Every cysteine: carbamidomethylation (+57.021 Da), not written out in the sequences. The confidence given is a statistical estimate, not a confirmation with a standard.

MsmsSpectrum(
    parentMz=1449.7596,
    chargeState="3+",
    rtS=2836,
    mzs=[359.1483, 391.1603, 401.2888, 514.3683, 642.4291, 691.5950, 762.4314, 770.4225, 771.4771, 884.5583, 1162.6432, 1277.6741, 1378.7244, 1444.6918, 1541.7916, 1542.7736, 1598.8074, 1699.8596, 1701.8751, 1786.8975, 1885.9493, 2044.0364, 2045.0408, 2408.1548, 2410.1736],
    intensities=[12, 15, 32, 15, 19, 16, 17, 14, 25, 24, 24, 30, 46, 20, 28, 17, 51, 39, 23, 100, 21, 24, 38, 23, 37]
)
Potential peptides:
1. VLVQASYSIGIANPISLNVNSYGTVSTGYTDYDLEQIILR [0.90]
PTMs: none | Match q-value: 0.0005
Annotation:
401.2888 → y3
514.3683 → y4
642.4291 → y5
771.4771 → y6
884.5583 → y7
1162.6432 → y9
1277.6741 → y10
1378.7244 → y11
1541.7916 → y12
1598.8074 → y13
1699.8596 → y14
1786.8975 → y15
1885.9493 → y16
2044.0364 → y18
2045.0408 → y18+i
2408.1548 → y21

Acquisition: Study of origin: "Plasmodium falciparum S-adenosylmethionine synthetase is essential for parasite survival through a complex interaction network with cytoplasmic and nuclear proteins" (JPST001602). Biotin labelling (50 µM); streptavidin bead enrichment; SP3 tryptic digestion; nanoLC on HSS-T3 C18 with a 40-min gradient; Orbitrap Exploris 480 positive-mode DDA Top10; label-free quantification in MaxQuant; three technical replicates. Sample conditions: organism: Plasmodium falciparum; strain: NF54; extract: streptavidin pull-down of biotinylated proteins; method: nanoLC-MS/MS Orbitrap Exploris 480 DDA positive mode. Cleavage enzyme: trypsin. Which fragmentation method? HCD.